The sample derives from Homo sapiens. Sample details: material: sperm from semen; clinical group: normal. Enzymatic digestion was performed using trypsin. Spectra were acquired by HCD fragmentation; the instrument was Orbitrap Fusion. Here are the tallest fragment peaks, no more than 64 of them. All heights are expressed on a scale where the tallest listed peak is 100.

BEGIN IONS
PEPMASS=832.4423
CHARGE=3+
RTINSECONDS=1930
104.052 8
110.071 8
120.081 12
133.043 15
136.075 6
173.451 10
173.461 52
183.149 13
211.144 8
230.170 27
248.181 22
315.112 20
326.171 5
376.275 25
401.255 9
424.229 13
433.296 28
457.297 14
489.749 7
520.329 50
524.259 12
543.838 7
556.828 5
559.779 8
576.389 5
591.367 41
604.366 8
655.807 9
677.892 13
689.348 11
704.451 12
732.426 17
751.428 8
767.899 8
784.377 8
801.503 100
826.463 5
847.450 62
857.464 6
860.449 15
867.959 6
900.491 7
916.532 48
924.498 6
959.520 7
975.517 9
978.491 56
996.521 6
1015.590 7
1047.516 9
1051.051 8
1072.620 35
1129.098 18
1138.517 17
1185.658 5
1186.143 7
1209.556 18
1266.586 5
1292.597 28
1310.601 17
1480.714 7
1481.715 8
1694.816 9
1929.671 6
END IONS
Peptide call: (+229.16)-VQFQDMC(+57.02)ATIGVDPLASGK(+229.16) (confidence 99%)
Modified residues: a TMT 6/10/11-plex tag on the N-terminus, carbamidomethylation on C7 and a TMT 6/10/11-plex tag on K19 | Formula: C103[13C]8H181N25[15N]2O33S2 | Mass error: +3.4 ppm | Source protein: Vacuolar-sorting protein SNF8 (SNF8, Q96H20) | Location: 66-84 | Species: Homo sapiens | Neutral mass: 2494.305 Da | Order not shown by the fragments: V1-Q2
Matched peaks: 104.052 (imm. M), 120.081 (imm. F), 133.043 (imm. C(cam)), 183.149 (PL-CO internal), 211.144 (PL internal), 230.170 (whole tag), 326.171 (DPL internal), 376.275 (y1), 401.255 (y6²⁺), 433.296 (y2), 457.297 (b2), 520.329 (y3), 591.367 (y4), 604.366 (b3), 704.451 (y5), 732.426 (b4), 801.503 (y6), 847.450 (b5), 916.532 (y7), 978.491 (b6), 1015.590 (y8), 1072.620 (y9), 1138.517 (b7), 1209.556 (b8), 1292.597 (b9-H2O), 1310.601 (b9), 1480.714 (b11), 1481.715 (b11 M+1), 1694.816 (b13)